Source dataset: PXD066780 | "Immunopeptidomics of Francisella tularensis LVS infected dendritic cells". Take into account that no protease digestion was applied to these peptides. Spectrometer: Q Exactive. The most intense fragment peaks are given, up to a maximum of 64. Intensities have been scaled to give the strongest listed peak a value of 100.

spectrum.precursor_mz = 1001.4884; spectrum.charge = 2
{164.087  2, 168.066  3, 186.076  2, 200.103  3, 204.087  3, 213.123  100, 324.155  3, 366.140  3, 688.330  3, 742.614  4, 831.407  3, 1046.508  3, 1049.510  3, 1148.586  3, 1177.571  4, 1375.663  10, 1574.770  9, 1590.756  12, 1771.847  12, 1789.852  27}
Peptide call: AQPTGPPPYHESLAGASQPP - 90%
Modifications: none | Share of listed intensity explained: 82% | From protein: Protein shisa-5 (Shisa5, Q9D7I0) | Location: 203-222 | Taxon: Mus musculus | Observed mass: 2000.962 Da
What each peak is: 200.103 (b2); 213.123 (y2); 324.155 (y3-NH3); 688.330 (b13 2+); 831.407 (b17 2+); 1046.508 (b10); 1375.663 (b13); 1574.770 (b16); 1771.847 (b18-H2O); 1789.852 (b18)